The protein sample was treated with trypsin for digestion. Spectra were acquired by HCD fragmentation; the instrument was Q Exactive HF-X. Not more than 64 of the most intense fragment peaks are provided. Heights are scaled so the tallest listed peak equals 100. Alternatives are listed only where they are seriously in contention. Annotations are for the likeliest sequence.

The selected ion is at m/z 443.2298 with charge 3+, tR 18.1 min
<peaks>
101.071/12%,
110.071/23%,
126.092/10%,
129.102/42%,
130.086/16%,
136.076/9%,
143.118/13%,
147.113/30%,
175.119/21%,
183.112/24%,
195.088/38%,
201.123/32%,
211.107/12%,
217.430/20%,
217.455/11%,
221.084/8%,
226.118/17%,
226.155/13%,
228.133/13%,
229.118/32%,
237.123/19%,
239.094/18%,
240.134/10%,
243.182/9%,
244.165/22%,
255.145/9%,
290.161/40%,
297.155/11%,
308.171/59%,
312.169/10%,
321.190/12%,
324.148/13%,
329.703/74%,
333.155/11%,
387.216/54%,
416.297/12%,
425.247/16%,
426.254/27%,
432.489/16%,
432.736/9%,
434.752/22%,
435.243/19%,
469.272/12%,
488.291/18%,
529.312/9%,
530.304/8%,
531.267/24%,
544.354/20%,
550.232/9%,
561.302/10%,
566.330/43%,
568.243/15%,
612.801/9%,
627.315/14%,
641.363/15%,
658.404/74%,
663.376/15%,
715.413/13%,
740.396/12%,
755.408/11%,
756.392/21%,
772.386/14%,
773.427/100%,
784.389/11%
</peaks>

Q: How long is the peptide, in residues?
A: 12 residues in total.

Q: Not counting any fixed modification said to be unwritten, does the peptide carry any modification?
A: None.

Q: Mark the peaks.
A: [(147.113, "y1"), (244.165, "y2"), (469.272, "y4"), (566.330, "y5"), (663.376, "y6"), (568.243, "b5"), (333.155, "b6²⁺"), (129.102, "y1-H2O"), (130.086, "y1-NH3"), (226.155, "y2-H2O"), (550.232, "b5-H2O"), (324.148, "b6-H2O²⁺"), (101.071, "immonium Q"), (110.071, "immonium H")]

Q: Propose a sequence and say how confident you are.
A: SQHQSPPPPQPK
Est. probability: 99%

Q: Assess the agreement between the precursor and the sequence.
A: m/z (calc) = 443.2300; error = -0.4 ppm.

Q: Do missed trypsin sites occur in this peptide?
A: No site was missed.